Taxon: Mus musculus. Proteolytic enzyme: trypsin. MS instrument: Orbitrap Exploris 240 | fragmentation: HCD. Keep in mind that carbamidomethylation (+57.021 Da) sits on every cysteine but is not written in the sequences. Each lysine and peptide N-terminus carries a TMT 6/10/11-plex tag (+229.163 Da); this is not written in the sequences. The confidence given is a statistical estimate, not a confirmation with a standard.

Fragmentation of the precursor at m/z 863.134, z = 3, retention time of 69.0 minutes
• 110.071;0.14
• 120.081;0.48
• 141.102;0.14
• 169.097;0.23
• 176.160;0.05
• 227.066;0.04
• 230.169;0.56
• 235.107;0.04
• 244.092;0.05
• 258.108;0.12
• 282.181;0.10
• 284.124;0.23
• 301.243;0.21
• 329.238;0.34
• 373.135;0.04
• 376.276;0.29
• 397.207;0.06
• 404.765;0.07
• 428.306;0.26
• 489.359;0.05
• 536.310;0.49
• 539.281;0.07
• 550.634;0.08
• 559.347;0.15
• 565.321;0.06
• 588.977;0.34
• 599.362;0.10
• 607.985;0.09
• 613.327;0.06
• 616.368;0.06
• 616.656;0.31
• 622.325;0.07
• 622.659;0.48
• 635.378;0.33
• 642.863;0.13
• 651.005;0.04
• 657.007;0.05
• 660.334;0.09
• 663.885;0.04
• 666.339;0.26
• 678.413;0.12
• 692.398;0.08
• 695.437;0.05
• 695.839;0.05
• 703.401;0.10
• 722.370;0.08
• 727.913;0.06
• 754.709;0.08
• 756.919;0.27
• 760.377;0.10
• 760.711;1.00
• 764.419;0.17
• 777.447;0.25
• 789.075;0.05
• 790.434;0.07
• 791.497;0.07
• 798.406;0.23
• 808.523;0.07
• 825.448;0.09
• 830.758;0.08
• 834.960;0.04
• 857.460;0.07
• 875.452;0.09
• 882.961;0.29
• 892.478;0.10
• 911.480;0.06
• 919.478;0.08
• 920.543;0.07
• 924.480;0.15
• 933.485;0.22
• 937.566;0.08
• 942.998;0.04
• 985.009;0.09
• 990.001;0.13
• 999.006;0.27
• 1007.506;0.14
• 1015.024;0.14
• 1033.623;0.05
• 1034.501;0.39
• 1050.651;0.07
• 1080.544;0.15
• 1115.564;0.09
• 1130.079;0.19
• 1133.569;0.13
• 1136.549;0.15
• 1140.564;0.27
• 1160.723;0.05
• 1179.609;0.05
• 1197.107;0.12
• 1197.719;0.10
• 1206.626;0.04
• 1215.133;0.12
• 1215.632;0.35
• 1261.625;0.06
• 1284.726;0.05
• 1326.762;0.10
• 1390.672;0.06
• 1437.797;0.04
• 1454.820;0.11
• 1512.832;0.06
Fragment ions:
ion	m/z
y1	376.276
y3	695.437
y4	808.523
y4²⁺	404.765
y5	937.566
y6	1050.651
y7	1197.719
y7²⁺	599.362
y8	1326.762
y8²⁺	663.885
y9	1454.820
y9²⁺	727.913
y10²⁺	777.447
y11²⁺	834.960
y13²⁺	942.998
y15²⁺	1015.024
y16²⁺	1080.544
y17²⁺	1130.079
b1	329.238
b2	428.306
b3	559.347
b4	616.368
b5	703.401
b6	790.434
b7	919.478
b8	1034.501
b9	1133.569
b10	1261.625
b11	1390.672
y3-NH3	678.413
y4-NH3	791.497
y5-NH3	920.543
y6-NH3	1033.623
y9-NH3	1437.797
b9-H2O	1115.564
a1	301.243
p-NH3³⁺	857.460
imm F	120.081
whole tag	230.169
Peptide call: VVMGSSEDVQEFLEIYRK
Chance of being right: 99%
Also possible: -
Modified residues: only the fixed ones; Molecular formula: C110[13C]8H189N25[15N]2O35S; Intensity explained: 37%; Cleavages seen: 16 of 17; Protein's organism: Mus musculus; Specificity: one end was not made by the enzyme; Order not shown by the fragments: Y16-R17